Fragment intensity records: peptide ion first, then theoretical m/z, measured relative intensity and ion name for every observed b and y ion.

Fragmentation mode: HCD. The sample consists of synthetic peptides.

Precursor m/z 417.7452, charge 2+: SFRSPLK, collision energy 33
147.1128 75 y1
235.1077 9 b2
239.6241 22 b4²⁺
260.1969 4 y2
288.1505 52 b5²⁺
357.2496 3 y3
374.2292 3 y6²⁺
391.2088 39 b3
444.2816 4 y4
478.2408 100 b4
575.2936 12 b5
600.3828 10 y5
688.3777 79 b6
747.4512 6 y6

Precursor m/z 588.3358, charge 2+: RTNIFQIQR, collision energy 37
175.1190 100 y1
303.1775 15 y2
316.6794 10 b5²⁺
372.1990 15 b3
416.2616 10 y3
485.2831 60 b4
544.3202 20 y4
632.3515 55 b5
691.3886 40 y5
760.4100 75 b6
804.4727 15 y6
873.4941 25 b7
918.5156 35 y7
1001.5527 20 b8
1019.5632 50 y8

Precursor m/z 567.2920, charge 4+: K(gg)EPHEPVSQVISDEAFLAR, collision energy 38
175.1190 27 y1
246.1561 15 y2
359.2401 24 y3
368.1747 5 b5²⁺
372.1878 10 b2
416.7010 8 b6²⁺
466.2352 30 b7²⁺
506.3085 45 y4
509.7513 14 b8²⁺
573.7805 40 b9²⁺
577.3456 40 y5
606.2994 8 b4
623.3148 17 b10²⁺
706.3882 29 y6
735.3420 30 b5
821.4152 22 y7
908.4472 100 y8
931.4632 15 b7
1018.4952 9 b8
1021.5313 14 y9
1146.5538 15 b9

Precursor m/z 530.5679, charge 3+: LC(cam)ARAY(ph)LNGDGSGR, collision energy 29
175.1190 7 y1
232.1404 9 y2
274.1220 24 b2
319.1725 9 y3
376.1939 90 y4
408.1671 47 b6²⁺
464.7092 9 b7²⁺
491.2209 31 y5
521.7307 17 b8²⁺
548.2423 100 y6
550.2413 12 b9²⁺
572.2973 9 b5
623.2722 9 y11²⁺
658.7908 87 y12²⁺
662.2852 48 y7
738.8061 69 y13²⁺
775.3693 9 y8
815.3270 56 b6
928.4111 31 b7